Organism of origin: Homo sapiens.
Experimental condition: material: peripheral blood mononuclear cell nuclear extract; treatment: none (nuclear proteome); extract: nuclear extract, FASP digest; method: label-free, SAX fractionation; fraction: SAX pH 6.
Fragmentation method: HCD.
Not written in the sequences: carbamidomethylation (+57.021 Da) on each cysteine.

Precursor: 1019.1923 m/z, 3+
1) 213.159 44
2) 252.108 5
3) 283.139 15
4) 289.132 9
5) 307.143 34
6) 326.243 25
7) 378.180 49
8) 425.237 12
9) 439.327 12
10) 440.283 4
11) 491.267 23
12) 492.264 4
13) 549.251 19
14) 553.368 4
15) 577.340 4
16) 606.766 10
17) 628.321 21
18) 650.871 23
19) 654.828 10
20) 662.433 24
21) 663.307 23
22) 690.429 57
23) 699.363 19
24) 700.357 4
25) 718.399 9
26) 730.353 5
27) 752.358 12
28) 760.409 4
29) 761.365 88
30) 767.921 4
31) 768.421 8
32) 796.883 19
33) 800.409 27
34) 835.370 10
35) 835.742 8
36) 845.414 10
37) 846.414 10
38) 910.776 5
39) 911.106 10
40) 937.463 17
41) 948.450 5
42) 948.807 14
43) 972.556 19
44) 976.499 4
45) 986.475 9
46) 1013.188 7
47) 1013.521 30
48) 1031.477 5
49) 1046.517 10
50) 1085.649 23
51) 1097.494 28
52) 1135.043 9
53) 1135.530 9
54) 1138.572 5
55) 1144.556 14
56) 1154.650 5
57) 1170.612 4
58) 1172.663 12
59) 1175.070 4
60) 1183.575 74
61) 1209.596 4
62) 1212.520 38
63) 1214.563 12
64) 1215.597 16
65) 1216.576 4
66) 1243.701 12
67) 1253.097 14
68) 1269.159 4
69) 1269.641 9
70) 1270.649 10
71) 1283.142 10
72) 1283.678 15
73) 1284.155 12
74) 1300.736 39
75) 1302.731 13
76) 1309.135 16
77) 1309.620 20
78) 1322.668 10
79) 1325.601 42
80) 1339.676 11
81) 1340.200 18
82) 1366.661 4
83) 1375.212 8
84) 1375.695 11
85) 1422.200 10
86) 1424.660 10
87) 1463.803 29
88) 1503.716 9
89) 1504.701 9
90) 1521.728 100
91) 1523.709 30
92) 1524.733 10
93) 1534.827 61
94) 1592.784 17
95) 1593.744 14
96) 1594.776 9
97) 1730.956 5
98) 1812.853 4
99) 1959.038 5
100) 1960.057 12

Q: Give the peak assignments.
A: b2 (213.159), internal NH (252.108), internal PGQ (283.139), y2-H2O (289.132), y2 (307.143), b3 (326.243), y3 (378.180), internal PVLD (425.237), b4 (439.327), y4 (491.267), y9++ (549.251), b5 (553.368), y10++ (606.766), y5 (628.321), b13++ (650.871), a6 (662.433), y11++ (663.307), b6 (690.429), y6 (699.363), y13-H2O++ (752.358), y13++ (761.365), b15++ (767.921), b15++ isotope (768.421), y14++ (796.883), y7 (800.409), y25+++ (910.776), y25+++ isotope (911.106), y8 (937.463), b9 (972.556), precursor-H2O+++ (1013.188), precursor-NH3+++ (1013.521), b10 (1085.649), y9 (1097.494), y21++ (1135.043), b11-H2O (1154.650), b11 (1172.663), y22-NH3++ (1175.070), y22++ (1183.575), y10 (1212.520), b12 (1243.701), b24++ (1283.142), b13 (1300.736), y24++ (1309.135), y11 (1325.601), b25++ (1339.676), b26++ (1375.212), y26++ (1422.200), y12 (1424.660), b14 (1463.803), y13-H2O (1503.716), y13-NH3 (1504.701), y13 (1521.728), b15 (1534.827), y14 (1592.784), b17 (1730.956), y16 (1812.853), b19 (1959.038)

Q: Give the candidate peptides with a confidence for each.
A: VIILNHPGQISAGYAPVLDCHTAHIACK
ID confidence: almost certain